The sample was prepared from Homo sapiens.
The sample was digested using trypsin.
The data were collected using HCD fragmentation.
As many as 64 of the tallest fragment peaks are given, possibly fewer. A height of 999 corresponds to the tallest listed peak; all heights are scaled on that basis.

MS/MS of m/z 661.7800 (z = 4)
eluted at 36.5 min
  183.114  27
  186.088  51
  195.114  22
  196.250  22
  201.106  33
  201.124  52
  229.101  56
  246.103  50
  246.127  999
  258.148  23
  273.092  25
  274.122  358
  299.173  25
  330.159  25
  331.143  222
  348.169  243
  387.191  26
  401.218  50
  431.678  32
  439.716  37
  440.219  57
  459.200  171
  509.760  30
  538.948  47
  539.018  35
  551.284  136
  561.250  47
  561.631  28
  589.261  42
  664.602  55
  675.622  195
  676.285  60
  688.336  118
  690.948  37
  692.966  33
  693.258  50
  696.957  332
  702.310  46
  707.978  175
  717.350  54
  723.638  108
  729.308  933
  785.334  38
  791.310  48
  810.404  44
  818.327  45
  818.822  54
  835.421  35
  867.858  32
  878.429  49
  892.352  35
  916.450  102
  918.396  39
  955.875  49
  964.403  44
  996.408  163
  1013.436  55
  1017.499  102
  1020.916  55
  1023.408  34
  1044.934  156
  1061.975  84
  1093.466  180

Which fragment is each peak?
y4	551.284
y5 +H	688.336
y6^2+ +L	401.218
y7 +D	916.450
y8 +T	1017.499
y9^2+ +C[Carbamidomethyl]	589.261
y14^2+	867.858
y16^2+ +PC[Carbamidomethyl]	996.408
y16^3+	664.602
y17^2+ +P	1044.934
y17^3+	696.957
y18^2+ +P	1093.466
y18^3+	729.308
b2 +C[Carbamidomethyl]L	274.122
b3 +G	331.143
b4 +Q	459.200
y2-18	258.148
y3-17	387.191
y16-64^2+	964.403
a2	246.127
internal-GQ	186.088
internal-PP	195.114
internal-LGQ	299.173
internal-PPPC[Carbamidomethyl]HS	676.285

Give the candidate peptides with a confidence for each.
1. C[Carbamidomethyl]LGQPPPC[Carbamidomethyl]HSDAM[Oxidation]C[Carbamidomethyl]TDLHFQEK | very strong, 99%

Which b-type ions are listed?
b2, b3 and b4.

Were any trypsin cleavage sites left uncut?
No missed cleavages.